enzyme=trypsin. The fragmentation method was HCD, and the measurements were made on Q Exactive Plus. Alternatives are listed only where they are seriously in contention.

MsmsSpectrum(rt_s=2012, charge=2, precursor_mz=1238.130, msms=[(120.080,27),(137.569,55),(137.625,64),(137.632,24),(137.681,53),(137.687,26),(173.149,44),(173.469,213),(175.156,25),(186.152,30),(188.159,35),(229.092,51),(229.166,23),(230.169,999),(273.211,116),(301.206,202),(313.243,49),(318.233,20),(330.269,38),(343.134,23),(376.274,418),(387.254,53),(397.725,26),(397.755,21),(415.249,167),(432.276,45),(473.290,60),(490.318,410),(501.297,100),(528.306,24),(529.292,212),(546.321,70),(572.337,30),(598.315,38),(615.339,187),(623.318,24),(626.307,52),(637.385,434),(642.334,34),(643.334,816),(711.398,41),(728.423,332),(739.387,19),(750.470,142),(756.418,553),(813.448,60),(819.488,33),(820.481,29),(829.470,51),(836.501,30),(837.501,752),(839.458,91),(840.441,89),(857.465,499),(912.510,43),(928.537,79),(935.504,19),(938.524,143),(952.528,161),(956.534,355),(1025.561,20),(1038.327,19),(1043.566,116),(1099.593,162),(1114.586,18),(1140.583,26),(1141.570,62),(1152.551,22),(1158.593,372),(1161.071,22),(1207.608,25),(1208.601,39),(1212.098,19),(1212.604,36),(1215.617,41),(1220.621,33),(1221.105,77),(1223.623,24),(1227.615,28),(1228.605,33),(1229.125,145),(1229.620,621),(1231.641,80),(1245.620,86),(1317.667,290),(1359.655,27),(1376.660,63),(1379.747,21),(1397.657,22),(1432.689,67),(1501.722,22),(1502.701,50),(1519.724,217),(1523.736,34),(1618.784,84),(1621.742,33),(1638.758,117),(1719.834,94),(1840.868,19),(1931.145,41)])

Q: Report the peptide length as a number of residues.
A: It has 18 residues.

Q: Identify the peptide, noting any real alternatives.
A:
- [TMT6plex]-ANNNITVSDSMFDSLFNK[TMT6plex] | 99%

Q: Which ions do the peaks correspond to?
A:
120.08	immonium F
229.09	int. NN
230.17	intact tag
273.21	a1
301.21	b1
343.13	int. NNN
376.27	y1
387.25	a2
415.25	b2
473.29	y2-NH3
490.32	y2
501.30	a3
529.29	b3
615.34	a4
626.31	b4-NH3
637.39	y3
643.33	b4
728.42	a5
739.39	b5-NH3
750.47	y4
756.42	b5
819.49	y5-H2O
820.48	y5-NH3
829.47	a6
837.50	y5
839.46	b6-H2O
840.44	b6-NH3
857.47	b6
928.54	a7
935.50	y6-NH3
938.52	b7-H2O
952.53	y6
956.53	b7
1025.56	b8-H2O
1043.57	b8
1099.59	y7
1140.58	b9-H2O
1141.57	b9-NH3
1158.59	b9
1227.62	b10-H2O
1228.61	b10-NH3
1229.13	parent-H2O^2
1229.62	parent-NH3^2
1245.62	b10
1317.67	y9
1376.66	b11
1432.69	y10
1501.72	y11-H2O
1502.70	y11-NH3
1519.72	y11
1523.74	b12
1618.78	y12
1621.74	b13-NH3
1638.76	b13
1719.83	y13